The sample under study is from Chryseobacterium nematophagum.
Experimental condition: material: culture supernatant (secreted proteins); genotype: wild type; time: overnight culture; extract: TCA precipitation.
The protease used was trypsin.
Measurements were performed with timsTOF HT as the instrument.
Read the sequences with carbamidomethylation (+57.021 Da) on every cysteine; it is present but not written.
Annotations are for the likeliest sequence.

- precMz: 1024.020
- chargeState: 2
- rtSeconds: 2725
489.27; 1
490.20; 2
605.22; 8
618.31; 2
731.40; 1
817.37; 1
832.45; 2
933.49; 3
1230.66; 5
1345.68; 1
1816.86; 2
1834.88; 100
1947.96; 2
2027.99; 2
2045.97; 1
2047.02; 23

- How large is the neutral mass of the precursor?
  2046.025 Da; that is (m/z − 1.00728) times 2.

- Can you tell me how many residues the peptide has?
  It has 18 residues.

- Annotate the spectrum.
  489.27 y4+
490.20 internal PYND
605.22 internal PYNDD
618.31 y5+
731.40 y6+
817.37 b7+
832.45 y7+
933.49 y8+
1230.66 y11+
1345.68 y12+
1816.86 y16-H2O+
1834.88 y16+
1947.96 y17+
2047.02 p+

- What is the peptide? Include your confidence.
  VIPYNDDPSITTIQ(deam)DINK (strong, 95%)